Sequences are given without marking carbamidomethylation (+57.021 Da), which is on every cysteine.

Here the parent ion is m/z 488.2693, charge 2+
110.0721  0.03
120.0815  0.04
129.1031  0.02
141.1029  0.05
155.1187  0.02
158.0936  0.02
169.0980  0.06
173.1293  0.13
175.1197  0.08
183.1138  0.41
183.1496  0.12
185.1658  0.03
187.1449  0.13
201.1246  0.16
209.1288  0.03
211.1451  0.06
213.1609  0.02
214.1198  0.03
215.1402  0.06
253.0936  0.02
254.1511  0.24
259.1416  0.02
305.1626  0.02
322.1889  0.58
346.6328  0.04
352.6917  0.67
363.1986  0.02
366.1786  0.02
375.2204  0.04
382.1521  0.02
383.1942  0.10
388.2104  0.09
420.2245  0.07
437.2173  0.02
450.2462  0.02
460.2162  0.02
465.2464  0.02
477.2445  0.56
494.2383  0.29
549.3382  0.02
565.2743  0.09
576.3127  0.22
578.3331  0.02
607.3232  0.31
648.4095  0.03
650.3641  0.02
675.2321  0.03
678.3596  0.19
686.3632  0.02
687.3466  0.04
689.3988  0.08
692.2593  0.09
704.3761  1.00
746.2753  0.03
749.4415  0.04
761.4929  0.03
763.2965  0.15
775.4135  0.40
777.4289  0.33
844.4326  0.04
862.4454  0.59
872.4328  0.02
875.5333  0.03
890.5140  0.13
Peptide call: ISAPLGDFR
Estimated confidence: 0.99
Calculated mass: 974.5185 Da | Matched intensity: 67% | Bonds covered: 8 of 8 | Residues whose order the peaks leave open: none
Peaks accounted for:
- imm(F), 120.08
- internal AP-CO, 141.10
- y1-NH3, 158.09
- internal AP, 169.10
- a2, 173.13
- y1, 175.12
- b2-H2O, 183.11
- internal PL-CO, 183.15
- b2, 201.12
- internal PL, 211.15
- b3-H2O, 254.15
- y2-NH3, 305.16
- y2, 322.19
- y6²⁺, 352.69
- internal PLGD, 383.19
- y7²⁺, 388.21
- y3, 437.22
- y4, 494.24
- y5, 607.32
- y6-H2O, 686.36
- y6-NH3, 687.35
- y6, 704.38
- y7, 775.41
- y8-H2O, 844.43
- y8, 862.45

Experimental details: In terms of species, the sample is from Homo sapiens. The technique used to fragment the peptides was HCD.